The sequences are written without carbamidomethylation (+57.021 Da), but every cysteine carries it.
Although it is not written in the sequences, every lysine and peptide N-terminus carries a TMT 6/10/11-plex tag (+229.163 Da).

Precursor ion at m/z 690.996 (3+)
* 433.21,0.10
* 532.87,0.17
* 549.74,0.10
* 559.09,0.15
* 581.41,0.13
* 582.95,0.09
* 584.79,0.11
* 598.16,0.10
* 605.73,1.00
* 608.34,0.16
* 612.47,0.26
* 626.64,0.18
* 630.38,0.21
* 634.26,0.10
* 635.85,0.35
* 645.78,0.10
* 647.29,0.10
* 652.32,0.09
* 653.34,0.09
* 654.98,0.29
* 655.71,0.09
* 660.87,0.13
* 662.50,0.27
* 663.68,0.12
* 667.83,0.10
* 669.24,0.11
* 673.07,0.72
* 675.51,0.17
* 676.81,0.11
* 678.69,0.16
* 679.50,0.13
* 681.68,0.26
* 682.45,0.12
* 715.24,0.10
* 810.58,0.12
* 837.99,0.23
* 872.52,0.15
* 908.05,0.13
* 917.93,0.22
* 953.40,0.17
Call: GSEVIAAGM(ox)VVNDWCAF
Conf.: possible
Could also be: nothing close
Observed mass: 2069.966 Da
Ions assigned: b11++ = 630.38, b14++ = 837.99, b15++ = 917.93, b16++ = 953.40

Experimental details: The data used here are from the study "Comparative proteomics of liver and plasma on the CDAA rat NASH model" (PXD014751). Origin (species): Rattus norvegicus. Experimental condition: strain: Han Wistar (RjHan:WI); time: 12 weeks on diet; diet: CDAA and CSAA animals mixed in one TMT plex. The protease used was trypsin. MS/MS on Orbitrap Fusion Lumos, fragmentation by CID. Fragment tolerance: 0.5 m/z.